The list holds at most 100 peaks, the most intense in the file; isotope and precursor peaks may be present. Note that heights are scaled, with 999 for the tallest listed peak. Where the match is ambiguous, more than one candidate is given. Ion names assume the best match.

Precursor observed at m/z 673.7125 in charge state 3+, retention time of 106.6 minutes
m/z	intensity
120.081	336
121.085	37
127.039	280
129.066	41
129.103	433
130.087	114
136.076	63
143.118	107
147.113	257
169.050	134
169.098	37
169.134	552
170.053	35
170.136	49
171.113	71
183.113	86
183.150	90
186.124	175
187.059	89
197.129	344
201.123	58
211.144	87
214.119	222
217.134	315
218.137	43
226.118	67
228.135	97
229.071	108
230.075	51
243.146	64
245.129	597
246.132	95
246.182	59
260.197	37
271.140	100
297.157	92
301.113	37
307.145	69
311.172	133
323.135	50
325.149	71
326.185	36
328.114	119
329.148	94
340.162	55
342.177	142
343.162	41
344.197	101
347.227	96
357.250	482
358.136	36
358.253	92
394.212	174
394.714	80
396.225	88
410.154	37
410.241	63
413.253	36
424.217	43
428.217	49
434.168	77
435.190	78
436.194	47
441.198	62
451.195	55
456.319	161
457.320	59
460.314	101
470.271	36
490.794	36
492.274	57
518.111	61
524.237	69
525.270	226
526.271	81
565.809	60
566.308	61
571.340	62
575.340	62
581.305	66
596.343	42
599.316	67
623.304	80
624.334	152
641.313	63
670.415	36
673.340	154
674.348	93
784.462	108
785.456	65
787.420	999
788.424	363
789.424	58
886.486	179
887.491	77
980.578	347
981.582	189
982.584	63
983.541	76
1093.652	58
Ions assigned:
| m/z | ion |
|---|---|
| 129.066 | b2+ |
| 129.103 | y1-H2O+ |
| 130.087 | y1-NH3+ |
| 147.113 | y1+ |
| 228.135 | b3+ |
| 260.197 | y2+ |
| 325.149 | b4-NH3+ |
| 342.177 | b4+ |
| 357.250 | y3+ |
| 358.253 | y3+ isotope |
| 424.217 | b5-NH3+ |
| 456.319 | y4+ |
| 457.320 | y4+ isotope |
| 490.794 | y9++ |
| 571.340 | y5+ |
| 670.415 | y6+ |
| 784.462 | y7+ |
| 980.578 | y9+ |
| 981.582 | y9+ isotope |
| 982.584 | y9+ 2nd isotope |
| 1093.652 | y10+ |
Proposed sequence: AGVNVENNKIPVNVDVPIK (0.99)
Mods: none
Mass error: -0.2 ppm
Cleavages seen: 12 of 18
Specificity: one end was not made by the enzyme
Order not shown by the fragments: A1-G2, V5-K9, P11-V12

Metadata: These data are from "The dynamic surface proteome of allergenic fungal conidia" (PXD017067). Digestion protease: trypsin. Acquisition was done on Q Exactive.